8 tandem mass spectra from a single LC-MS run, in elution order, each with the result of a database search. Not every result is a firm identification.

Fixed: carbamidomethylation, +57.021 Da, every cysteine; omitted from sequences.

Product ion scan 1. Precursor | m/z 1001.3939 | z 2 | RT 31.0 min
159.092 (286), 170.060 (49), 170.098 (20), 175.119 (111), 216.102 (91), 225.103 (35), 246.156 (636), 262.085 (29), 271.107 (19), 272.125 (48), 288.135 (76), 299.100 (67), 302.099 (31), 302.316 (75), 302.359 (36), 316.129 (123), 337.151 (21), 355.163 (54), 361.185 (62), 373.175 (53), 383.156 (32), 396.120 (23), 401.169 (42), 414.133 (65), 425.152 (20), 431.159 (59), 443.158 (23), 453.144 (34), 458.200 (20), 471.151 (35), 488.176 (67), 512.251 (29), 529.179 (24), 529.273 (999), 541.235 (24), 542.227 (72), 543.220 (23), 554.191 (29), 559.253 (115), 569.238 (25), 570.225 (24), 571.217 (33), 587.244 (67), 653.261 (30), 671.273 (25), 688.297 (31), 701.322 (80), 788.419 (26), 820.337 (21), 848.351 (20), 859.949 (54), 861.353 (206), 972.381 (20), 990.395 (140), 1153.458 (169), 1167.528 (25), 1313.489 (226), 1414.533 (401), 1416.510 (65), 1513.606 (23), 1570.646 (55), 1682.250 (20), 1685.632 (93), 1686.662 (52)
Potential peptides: {"WEDGVTCYECGDPADAR picked at isotope +1": 0.99}
Matched intensity: 77%
Observed mass: 2000.773 Da (M+1 peak)
Ions assigned: y1 (175.12), y2 (246.16), y3 (361.19), y5 (529.27), y7 (701.32), y8 (861.35), y9 (990.40), y10 (1153.46), y11 (1313.49), y12 (1414.53), y13 (1513.61), b2 (316.13), b3 (431.16), b4 (488.18), b5 (587.24), b6 (688.30), y5-NH3 (512.25), y9-H2O (972.38), b5-H2O (569.24), a2 (288.14), a5 (559.25), internal-TC (262.09), internal-DGV (272.13), internal-EDG (302.10), internal-PADA (355.16), internal-DGVT (373.18), internal-EDGV (401.17), internal-TCY (425.15), internal-CYE (453.14), internal-TCYE (554.19), immonium W (159.09)

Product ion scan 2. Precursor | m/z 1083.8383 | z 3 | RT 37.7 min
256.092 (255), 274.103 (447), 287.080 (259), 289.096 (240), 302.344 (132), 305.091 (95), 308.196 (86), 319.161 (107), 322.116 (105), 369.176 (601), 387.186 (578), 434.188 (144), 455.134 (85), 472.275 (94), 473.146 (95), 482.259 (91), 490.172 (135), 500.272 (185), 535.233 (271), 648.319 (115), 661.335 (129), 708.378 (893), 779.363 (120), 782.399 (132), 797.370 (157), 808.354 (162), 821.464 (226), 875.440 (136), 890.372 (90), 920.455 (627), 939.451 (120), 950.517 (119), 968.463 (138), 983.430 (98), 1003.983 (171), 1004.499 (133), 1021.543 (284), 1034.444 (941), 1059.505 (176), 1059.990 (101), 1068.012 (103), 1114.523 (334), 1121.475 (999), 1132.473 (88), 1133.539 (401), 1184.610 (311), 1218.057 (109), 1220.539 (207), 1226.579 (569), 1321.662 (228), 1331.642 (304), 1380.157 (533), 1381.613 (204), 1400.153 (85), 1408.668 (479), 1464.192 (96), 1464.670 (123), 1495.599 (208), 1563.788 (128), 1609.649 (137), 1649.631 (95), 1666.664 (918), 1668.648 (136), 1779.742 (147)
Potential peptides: {"GSCQGPPIWMQAGEADNKHYAEIPGHIER picked at isotope +1": 0.99}
Matched intensity: 46%
Observed mass: 3248.493 Da (M+1 peak)
Ions assigned: y6 (708.38), y7 (821.46), y8 (950.52), y9 (1021.54), y10 (1184.61), y11 (1321.66), y11++ (661.34), y13 (1563.79), y13++ (782.40), y15++ (875.44), y17++ (968.46), y18++ (1003.98), y19++ (1068.01), y20++ (1133.54), y21++ (1226.58), y23++ (1331.64), y24++ (1380.16), y25++ (1408.67), b3 (305.09), b5 (490.17), b8 (797.37), b9 (983.43), y9-NH3 (1004.50), y19-NH3++ (1059.51), y21-NH3++ (1218.06), y25-NH3++ (1400.15), b3-H2O (287.08), b5-NH3 (473.15), b8-H2O (779.36), b16-NH3 (1668.65), b27-H2O++ (1464.19), b27-NH3++ (1464.67), internal-CQ (289.10), internal-PPI (308.20)

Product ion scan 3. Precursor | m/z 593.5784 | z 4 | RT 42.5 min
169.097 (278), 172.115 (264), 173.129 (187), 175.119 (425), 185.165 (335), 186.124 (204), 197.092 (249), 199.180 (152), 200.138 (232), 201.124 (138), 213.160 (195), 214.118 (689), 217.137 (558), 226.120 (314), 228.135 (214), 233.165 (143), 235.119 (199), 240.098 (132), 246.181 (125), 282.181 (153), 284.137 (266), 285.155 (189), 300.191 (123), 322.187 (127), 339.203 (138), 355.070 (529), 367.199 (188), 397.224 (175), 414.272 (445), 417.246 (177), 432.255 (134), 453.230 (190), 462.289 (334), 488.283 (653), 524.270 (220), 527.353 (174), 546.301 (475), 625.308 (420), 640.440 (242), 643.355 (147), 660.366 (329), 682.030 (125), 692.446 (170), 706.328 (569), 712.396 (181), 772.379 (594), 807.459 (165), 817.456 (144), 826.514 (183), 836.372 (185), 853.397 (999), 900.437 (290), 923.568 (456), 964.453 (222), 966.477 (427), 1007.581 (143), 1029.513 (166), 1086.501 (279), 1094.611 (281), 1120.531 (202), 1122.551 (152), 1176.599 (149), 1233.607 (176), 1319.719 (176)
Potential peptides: {"MLTPHSAIVTPQSSLDKYILR picked at isotope +1": 0.80}
Observed mass: 2370.284 Da (M+1 peak)
Ions assigned: y1 (175.12), y5 (692.45), y6 (807.46), y8 (1007.58), y9 (1094.61), y11 (1319.72), y11++ (660.37), y17+++ (643.36), a2 (217.14)

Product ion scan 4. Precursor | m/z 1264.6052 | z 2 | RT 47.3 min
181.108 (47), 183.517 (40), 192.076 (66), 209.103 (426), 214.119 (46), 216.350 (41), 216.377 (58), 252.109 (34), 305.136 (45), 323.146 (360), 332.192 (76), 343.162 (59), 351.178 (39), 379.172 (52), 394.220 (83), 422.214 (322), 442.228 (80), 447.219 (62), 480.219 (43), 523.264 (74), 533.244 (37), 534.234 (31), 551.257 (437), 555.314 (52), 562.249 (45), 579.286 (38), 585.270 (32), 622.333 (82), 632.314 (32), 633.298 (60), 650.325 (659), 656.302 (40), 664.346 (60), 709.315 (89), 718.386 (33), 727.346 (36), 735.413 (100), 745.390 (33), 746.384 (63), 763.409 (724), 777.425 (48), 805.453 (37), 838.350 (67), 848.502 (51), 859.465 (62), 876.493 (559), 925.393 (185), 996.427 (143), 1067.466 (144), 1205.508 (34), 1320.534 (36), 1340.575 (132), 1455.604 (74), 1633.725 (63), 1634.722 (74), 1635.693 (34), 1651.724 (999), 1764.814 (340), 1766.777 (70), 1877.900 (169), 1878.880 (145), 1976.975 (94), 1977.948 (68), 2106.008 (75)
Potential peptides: {"AHNVEVILPVDCIAASEFDDNAK picked at isotope +1": 0.99}
Matched intensity: 88%
Observed mass: 2527.196 Da (M+1 peak)
Ions assigned: y3 (332.19), y4 (447.22), y5 (562.25), y6 (709.32), y7 (838.35), y8 (925.39), y9 (996.43), y10 (1067.47), y12 (1340.58), y13 (1455.60), y15 (1651.72), y16 (1764.81), y17 (1877.90), y18 (1976.98), y19 (2106.01), b2 (209.10), b3 (323.15), b4 (422.21), b5 (551.26), b6 (650.33), b7 (763.41), b8 (876.49), y15-H2O (1633.73), b3-H2O (305.14), b5-H2O (533.24), b5-NH3 (534.23), b6-H2O (632.31), b6-NH3 (633.30), b7-NH3 (746.38), b8-NH3 (859.47), a2 (181.11), a4 (394.22), a5 (523.26), a6 (622.33), a7 (735.41), a8 (848.50), internal-NV (214.12), internal-HN (252.11), internal-NVE (343.16), internal-HNV (351.18), internal-NVEV (442.23), internal-HNVE (480.22), internal-PVDCI (585.27), internal-PVDCIA (656.30), y15-H2O 13C (1634.72)

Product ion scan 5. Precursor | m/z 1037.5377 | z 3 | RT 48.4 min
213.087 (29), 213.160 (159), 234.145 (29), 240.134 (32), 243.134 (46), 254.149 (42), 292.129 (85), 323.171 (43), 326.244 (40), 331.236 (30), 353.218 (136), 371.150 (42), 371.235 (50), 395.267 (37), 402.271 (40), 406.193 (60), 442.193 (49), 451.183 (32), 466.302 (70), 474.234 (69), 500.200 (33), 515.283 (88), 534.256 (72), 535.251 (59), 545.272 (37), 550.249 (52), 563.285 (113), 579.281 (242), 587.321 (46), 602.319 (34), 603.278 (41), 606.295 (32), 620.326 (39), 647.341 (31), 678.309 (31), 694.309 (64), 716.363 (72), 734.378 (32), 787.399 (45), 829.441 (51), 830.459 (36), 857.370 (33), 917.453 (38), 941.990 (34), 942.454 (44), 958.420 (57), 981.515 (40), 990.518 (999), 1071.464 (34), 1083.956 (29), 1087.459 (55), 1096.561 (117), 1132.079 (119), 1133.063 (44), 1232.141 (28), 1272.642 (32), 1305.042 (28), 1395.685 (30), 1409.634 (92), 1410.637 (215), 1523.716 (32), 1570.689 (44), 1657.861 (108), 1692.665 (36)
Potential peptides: {"YGALELSIAPDPPGAPTESLEKNDEIAALK picked at isotope +1": 0.90}
Matched intensity: 42%
Observed mass: 3109.591 Da (M+1 peak)
Ions assigned: y3 (331.24), y4 (402.27), y15 (1657.86), y15++ (829.44), y18++ (941.99), y19++ (990.52), y21++ (1096.56), y22++ (1132.08), y24++ (1232.14), b3 (292.13), b5 (534.26), b6 (647.34), b7 (734.38), y19-H2O++ (981.52), b7-H2O (716.36), internal-PPGA (323.17), internal-PDPPGA (535.25)

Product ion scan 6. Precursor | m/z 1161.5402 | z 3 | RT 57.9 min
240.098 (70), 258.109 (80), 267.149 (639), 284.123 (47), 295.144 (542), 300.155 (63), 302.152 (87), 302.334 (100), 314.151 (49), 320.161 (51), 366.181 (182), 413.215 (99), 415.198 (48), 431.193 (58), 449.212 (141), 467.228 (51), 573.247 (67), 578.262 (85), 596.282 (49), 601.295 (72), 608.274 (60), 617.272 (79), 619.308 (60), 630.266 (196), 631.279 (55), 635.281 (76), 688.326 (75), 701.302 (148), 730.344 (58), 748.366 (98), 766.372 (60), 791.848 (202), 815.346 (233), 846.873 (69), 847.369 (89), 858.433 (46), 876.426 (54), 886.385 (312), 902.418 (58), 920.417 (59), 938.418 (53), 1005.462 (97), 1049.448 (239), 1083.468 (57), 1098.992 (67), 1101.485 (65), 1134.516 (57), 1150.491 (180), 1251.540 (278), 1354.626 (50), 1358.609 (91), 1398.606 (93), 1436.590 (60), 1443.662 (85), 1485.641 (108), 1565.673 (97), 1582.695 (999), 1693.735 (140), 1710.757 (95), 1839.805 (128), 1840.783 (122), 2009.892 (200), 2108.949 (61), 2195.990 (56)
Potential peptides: {"FFATEGLGDYLASVGLEQPSFTTYANAGCHEK picked at isotope +2": 0.75, "FFATEGLGDYLASVGLEQ[Deamidated]PSFTTYANAGCHEK picked at isotope +1": 0.25}
The extra dalton could be deamidation or an isotope peak.
Observed mass: 3481.599 Da (M+2 peak)
Ions assigned, taking the likeliest candidate: y3 (413.22), y4 (573.25), y5 (630.27), y6 (701.30), y7 (815.35), y8 (886.39), y9 (1049.45), y10 (1150.49), y11 (1251.54), y12 (1398.61), y13 (1485.64), y14 (1582.70), y14++ (791.85), y15 (1710.76), y16 (1839.81), y18 (2009.89), y18++ (1005.46), y19 (2108.95), y20 (2195.99), b2 (295.14), b3 (366.18), b4 (467.23), b7 (766.37), b9 (938.42), b10 (1101.49), y11-H2O++ (617.27), y14-NH3 (1565.67), y15-NH3 (1693.74), y15-H2O++ (846.87), y15-NH3++ (847.37), b4-H2O (449.21), b5-H2O (578.26), b6-H2O (635.28), b7-H2O (748.37), b10-H2O (1083.47), b13-H2O (1354.63), a2 (267.15), internal-EQ-H2O (240.10), internal-EQ (258.11), internal-EGL (300.16), internal-FAT-H2O (302.15), internal-FAT (320.16)

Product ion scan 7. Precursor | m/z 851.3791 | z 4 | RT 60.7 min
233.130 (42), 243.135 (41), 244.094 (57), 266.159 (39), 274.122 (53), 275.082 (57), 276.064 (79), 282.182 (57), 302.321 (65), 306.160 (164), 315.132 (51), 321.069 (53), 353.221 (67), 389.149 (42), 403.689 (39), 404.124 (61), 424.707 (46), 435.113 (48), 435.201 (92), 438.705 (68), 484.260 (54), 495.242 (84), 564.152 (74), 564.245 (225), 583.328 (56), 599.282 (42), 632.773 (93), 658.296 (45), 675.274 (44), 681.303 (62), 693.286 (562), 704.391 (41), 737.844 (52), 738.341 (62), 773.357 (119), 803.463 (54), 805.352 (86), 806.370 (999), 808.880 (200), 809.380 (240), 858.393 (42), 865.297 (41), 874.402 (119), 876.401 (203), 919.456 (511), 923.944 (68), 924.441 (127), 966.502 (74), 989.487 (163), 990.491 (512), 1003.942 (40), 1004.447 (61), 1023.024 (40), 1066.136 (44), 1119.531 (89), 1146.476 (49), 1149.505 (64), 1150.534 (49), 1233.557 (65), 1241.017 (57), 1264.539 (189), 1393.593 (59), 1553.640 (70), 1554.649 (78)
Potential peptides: {"KHGGDYFALCDPLAAMVCCNEAIIEEEMR picked at isotope +3": 0.99}
Matched intensity: 91%
Observed mass: 3401.487 Da (M+3 peak)
Ions assigned: y2 (306.16), y3 (435.20), y4 (564.25), y5 (693.29), y6 (806.37), y6++ (403.69), y7 (919.46), y8 (990.49), y9 (1119.53), y10 (1233.56), y11 (1393.59), y12 (1553.64), b2 (266.16), b6 (658.30), b7 (805.35), b8 (876.40), b8++ (438.71), b9 (989.49), b9++ (495.24), b10 (1149.51), b11 (1264.54), b11++ (632.77), b12++ (681.30), b13++ (737.84), b14++ (773.36), b15++ (808.88), b16++ (874.40), b17++ (923.94), b18++ (1003.94), b22++ (1241.02), y5-H2O (675.27), b8-H2O (858.39), internal-IE (243.14), internal-NE (244.09), internal-LC (274.12), internal-CN (275.08), internal-CD (276.06), internal-PLA (282.18), internal-NEA (315.13), internal-CC (321.07), internal-LCD (389.15), internal-CNE (404.12), internal-CCN (435.11), internal-PLAAM (484.26), internal-CCNE (564.15), internal-PLAAMV (583.33), b13++ 13C (738.34), b15++ 13C (809.38), b17++ 13C (924.44), b18++ 13C (1004.45), y12 13C (1554.65)

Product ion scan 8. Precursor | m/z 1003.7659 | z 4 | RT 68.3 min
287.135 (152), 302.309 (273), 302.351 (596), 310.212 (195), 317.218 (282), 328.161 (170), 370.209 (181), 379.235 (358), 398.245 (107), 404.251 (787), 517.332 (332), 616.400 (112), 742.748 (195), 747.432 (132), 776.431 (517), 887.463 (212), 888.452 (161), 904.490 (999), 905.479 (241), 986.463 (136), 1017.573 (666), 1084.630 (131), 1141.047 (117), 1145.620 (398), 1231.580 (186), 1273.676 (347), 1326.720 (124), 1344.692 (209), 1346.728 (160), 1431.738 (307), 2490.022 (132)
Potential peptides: {"GIAQTGSFGDFDEFNRIDLPVLSVSAQQIQCVLSAVK picked at isotope +2": 0.80, "GIAQTGSFGDFDEFN[Deamidated]RIDLPVLSVSAQQIQCVLSAVK picked at isotope +1": 0.05}
The extra dalton could be deamidation or an isotope peak.
Observed mass: 4011.034 Da (M+2 peak)
Ions assigned, taking the likeliest candidate: y3 (317.22), y4 (404.25), y5 (517.33), y6 (616.40), y7 (776.43), y8 (904.49), y9 (1017.57), y10 (1145.62), y11 (1273.68), b4 (370.21), y8-NH3 (887.46), y12-H2O (1326.72), internal-QTG (287.14), internal-LPV (310.21), internal-AQQ (328.16)

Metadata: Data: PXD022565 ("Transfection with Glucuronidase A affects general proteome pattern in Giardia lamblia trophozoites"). Source organism: Giardia duodenalis assemblage B. Experimental condition: strain: WBC6; material: trophozoites; genotype: wild type (untransfected); medium: modified TYI-S-33. The protein sample was treated with trypsin for digestion. Setup: Q Exactive HF, HCD.